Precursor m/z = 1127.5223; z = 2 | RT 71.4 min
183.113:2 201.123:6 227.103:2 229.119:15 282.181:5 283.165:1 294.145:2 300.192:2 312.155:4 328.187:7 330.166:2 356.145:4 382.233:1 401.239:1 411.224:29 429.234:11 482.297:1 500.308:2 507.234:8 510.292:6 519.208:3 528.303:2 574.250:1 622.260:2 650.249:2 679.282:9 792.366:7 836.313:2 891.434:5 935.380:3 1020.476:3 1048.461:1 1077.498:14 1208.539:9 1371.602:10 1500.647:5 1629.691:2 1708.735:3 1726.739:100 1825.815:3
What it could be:
  VEVTVPEEYMGEVIGDMNSR [0.99]
Formula: C95H152N24O35S2
Theoretical neutral mass: 2253.0293 Da
Precursor error: +0.3 ppm
Explained intensity: 93%
Cleavages seen: 15 of 19
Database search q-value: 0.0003
Neutral mass: 2253.030 Da
Explained peaks: a2 201.123 | internal PE 227.103 | b2 229.119 | a3 300.192 | internal EVT-H2O 312.155 | b3 328.187 | internal EVT 330.166 | internal PEE 356.145 | a4 401.239 | b4-H2O 411.224 | b4 429.234 | a5 500.308 | y4 507.234 | b5-H2O 510.292 | internal PEEY 519.208 | b5 528.303 | y5 622.260 | internal PEEYM 650.249 | y6 679.282 | y7 792.366 | y8 891.434 | y9 1020.476 | y10 1077.498 | y11 1208.539 | y12 1371.602 | y13 1500.647 | y14 1629.691 | y15-H2O 1708.735 | y15 1726.739 | y16 1825.815

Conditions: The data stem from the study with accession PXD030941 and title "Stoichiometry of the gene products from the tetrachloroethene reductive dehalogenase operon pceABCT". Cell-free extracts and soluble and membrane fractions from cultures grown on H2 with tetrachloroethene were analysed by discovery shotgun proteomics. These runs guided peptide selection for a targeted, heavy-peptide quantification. The protein sample was treated with trypsin for digestion. MS used: Orbitrap Exploris 480.